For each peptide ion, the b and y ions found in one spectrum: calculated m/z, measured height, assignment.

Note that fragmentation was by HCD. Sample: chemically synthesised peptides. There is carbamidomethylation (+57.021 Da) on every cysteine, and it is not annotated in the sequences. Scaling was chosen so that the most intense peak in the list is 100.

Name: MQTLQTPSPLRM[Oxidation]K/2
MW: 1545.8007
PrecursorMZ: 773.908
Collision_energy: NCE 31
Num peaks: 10
147.113 13 y1
260.106 58 b2
361.154 51 b3
474.238 12 b4
602.297 16 b5
644.358 24 y11 2+
844.471 100 y7
945.519 49 y8
1073.577 38 y9
1186.661 13 y10

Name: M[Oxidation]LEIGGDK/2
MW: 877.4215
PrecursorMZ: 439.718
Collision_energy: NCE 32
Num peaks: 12
147.113 29 y1
245.137 1 y5 2+
261.127 33 b2
262.140 15 y2
319.161 19 y3
366.200 11 y7 2+
376.183 100 y4
390.169 23 b3
489.267 66 y5
503.253 1 b4
618.309 77 y6
731.393 25 y7

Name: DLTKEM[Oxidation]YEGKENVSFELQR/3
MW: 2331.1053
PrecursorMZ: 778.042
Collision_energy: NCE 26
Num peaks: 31
175.119 13 y1
229.118 14 b2
303.178 4 y2
330.166 11 b3
416.262 12 y3
458.261 3 b4
545.304 11 y4
561.283 3 y9 2+
587.304 11 b5
606.284 4 b10 2+
625.330 5 y10 2+
653.841 23 y11 2+
670.806 21 b11 2+
692.373 23 y5
718.362 9 y12 2+
727.827 16 b12 2+
734.339 13 b6
777.361 27 b13 2+
779.405 100 y6
799.894 12 y13 2+
820.877 6 b14 2+
873.412 10 y14 2+
878.473 18 y7
897.402 9 b7
937.933 27 y15 2+
958.933 6 b16 2+
992.516 26 y8
1001.981 9 y16 2+
1026.445 12 b8
1052.504 10 y17 2+
1121.559 17 y9

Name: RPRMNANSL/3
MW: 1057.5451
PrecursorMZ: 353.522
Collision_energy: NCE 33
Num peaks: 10
132.102 46 y1
205.635 19 b3 2+
219.134 14 y2
254.161 31 b2
271.155 9 b4 2+
328.176 90 b5 2+
363.695 48 b6 2+
420.716 100 b7 2+
464.233 12 b8 2+
840.426 12 b7

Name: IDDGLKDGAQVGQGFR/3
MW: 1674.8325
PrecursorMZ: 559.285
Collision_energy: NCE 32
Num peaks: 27
175.119 14 y1
229.118 25 b2
322.187 3 y2
332.182 3 y6 2+
344.145 5 b3
379.209 19 y3
401.167 6 b4
443.219 4 b9 2+
460.241 4 y9 2+
507.267 21 y4
514.251 4 b5
564.289 100 y5
581.802 15 y11 2+
638.344 6 y12 2+
642.346 4 b6
649.323 3 b13 2+
663.357 38 y6
666.855 17 y13 2+
724.368 40 y14 2+
757.373 4 b7
781.882 56 y15 2+
791.416 11 y7
885.431 13 b9
919.474 14 y9
1013.490 15 b10
1034.501 16 y10
1162.596 3 y11

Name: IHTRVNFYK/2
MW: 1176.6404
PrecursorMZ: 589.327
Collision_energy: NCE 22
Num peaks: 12
147.113 63 y1
251.150 46 b2
310.176 38 y2
434.743 45 b7 2+
457.245 8 y3
516.275 100 b8 2+
532.785 60 y8 2+
607.367 9 b5
721.410 15 b6
868.479 42 b7
927.505 59 y7
1031.542 68 b8

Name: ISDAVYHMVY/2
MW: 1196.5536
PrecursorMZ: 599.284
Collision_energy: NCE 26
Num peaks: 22
182.081 53 y1
201.123 52 b2
281.150 10 y2
316.150 22 b3
387.187 19 b4
393.693 10 b7 2+
406.194 1 y6 2+
412.190 2 y3
459.213 22 b8 2+
486.256 9 b5
508.747 8 b9 2+
542.742 1 y9 2+
549.249 24 y4
649.319 2 b6
712.312 38 y5
786.378 18 b7
811.381 23 y6
882.418 23 y7
917.419 38 b8
997.445 76 y8
1016.487 48 b9
1084.477 100 y9

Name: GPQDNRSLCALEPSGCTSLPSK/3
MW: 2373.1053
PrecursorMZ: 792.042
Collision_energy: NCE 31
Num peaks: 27
147.113 12 y1
155.081 6 b2
234.145 4 y2
283.140 6 b3
331.198 40 y3
434.717 3 b8 2+
444.282 4 y4
514.733 7 b9 2+
517.253 46 y10 2+
531.314 4 y5
550.251 26 b10 2+
606.793 9 b11 2+
632.361 8 y6
668.311 6 b6
671.314 6 b12 2+
755.343 7 b7
849.413 14 y8
868.427 15 b8
936.445 17 y9
1028.458 4 b9
1033.498 100 y10
1046.494 4 y19 2+
1099.495 18 b10
1162.541 15 y11
1212.579 15 b11
1275.625 3 y12
1341.622 31 b12

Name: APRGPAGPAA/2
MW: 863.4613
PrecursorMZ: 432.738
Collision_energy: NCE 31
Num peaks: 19
161.092 1 y2
169.097 7 b2
240.140 1 b5 2+
258.145 14 y3
304.169 5 b7 2+
315.166 4 y4
325.198 2 b3
352.696 28 b8 2+
382.220 1 b4
388.214 5 b9 2+
397.219 1 y9 2+
479.272 5 b5
483.256 1 y6
550.310 13 b6
607.331 100 b7
696.379 2 y8
704.384 3 b8
775.421 5 b9
793.432 2 y9

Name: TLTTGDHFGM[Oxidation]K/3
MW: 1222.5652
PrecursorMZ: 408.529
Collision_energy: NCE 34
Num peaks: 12
147.113 99 y1
215.139 91 b2
318.152 32 y5 2+
351.170 56 y3
404.176 48 y7 2+
454.700 100 y8 2+
498.238 43 y4
505.224 53 y9 2+
635.297 36 y5
750.324 16 y6
807.345 54 y7
908.393 20 y8